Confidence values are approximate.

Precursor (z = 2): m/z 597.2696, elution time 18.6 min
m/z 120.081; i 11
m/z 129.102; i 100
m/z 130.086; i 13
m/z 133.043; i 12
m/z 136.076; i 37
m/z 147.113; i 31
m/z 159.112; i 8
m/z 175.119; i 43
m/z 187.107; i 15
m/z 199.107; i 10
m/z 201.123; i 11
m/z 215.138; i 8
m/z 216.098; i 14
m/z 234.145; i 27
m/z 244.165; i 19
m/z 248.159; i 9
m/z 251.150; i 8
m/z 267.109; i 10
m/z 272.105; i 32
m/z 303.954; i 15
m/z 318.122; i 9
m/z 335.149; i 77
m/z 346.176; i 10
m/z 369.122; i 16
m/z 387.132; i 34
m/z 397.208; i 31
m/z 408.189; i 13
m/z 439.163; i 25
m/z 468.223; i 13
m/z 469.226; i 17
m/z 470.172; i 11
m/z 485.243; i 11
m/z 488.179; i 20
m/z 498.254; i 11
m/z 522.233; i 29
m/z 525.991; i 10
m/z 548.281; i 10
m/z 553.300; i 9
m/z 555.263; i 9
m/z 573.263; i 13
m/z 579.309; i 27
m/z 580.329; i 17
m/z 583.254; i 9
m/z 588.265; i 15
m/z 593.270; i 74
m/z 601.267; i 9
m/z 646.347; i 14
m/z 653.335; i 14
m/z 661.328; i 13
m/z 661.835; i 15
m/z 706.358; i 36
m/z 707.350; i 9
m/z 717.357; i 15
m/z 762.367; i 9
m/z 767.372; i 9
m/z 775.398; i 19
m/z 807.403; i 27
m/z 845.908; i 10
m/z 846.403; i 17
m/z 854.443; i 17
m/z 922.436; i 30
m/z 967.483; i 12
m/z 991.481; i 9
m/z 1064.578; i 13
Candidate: C[Pyro-carbamidomethyl]KDTLANC[Carbamidomethyl]TK
Posterior probability: 0.75
Runners-up: none
What each peak is: 129.102 = y1-H2O; 593.270 = y5; 706.358 = y6; 387.132 = b3; 272.105 = b2; 147.113 = y1; 922.436 = y8; 522.233 = y4; 807.403 = y7; 488.179 = b4; 369.122 = b3-H2O; 588.265 = prec-H2O++; 130.086 = y1-NH3; 408.189 = y3; 133.043 = immonium C(cam); 470.172 = b4-H2O; 601.267 = b5; 248.159 = y2; 583.254 = b5-H2O

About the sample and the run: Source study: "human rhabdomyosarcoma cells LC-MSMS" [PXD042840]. The sample material stems from Homo sapiens. Experimental condition: strain: RD cell line; EV-A71 strain H; material: cells; medium: DMEM with 2% FBS; treatment: EV-A71 infection + vehicle (PBS); dose: MOI 0.01; time: 24 h. Enzyme: trypsin. Precursors were fragmented using HCD; instrument: Q Exactive HF.